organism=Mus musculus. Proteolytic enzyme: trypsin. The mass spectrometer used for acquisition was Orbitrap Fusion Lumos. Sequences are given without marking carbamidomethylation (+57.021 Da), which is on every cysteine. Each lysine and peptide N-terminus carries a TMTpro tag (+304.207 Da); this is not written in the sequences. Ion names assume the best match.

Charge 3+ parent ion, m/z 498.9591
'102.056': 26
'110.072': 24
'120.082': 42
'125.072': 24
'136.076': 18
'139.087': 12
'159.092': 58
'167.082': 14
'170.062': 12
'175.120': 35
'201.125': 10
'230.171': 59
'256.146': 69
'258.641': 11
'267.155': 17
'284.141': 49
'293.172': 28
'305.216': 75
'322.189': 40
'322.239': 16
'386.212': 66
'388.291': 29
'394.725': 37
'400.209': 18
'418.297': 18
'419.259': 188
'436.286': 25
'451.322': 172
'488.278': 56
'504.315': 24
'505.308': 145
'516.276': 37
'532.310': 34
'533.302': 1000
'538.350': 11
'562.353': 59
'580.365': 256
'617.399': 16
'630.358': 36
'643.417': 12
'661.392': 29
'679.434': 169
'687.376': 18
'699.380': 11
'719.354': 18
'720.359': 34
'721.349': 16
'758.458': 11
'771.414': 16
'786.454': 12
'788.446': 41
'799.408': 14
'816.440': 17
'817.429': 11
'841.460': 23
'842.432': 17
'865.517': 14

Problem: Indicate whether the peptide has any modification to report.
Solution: No, nothing to report.

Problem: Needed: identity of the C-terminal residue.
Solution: K, lysine.

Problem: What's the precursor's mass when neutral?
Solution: Neutral mass = 3 × (m/z − 1.00728) = 1493.855 Da.

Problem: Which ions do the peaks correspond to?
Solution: 533.30 = b2, 580.37 = y2, 419.26 = b1, 451.32 = y1, 679.43 = y3, 505.31 = a2, 305.22 = tag ion, 256.15 = PW-28 internal, 562.35 = y2-18, 159.09 = imm. W, 284.14 = PW internal, 788.45 = a4, 516.28 = b2-17, 630.36 = b3, 102.06 = imm. E, 816.44 = b4, 865.52 = y4, 799.41 = b4-17

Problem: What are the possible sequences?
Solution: NNPWVEK, near certain

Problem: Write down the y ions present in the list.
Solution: y1, y2, y3 and y4.

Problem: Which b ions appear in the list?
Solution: b1, b2, b3 and b4.

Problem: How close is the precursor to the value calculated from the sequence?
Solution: The m/z calculates to 498.9569, so the error is +4.5 ppm.

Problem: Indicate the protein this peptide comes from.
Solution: Guanine nucleotide-binding protein G(I)/G(S)/G(O) subunit gamma-13 (Gng13, Q9JMF3), residues 55 to 61.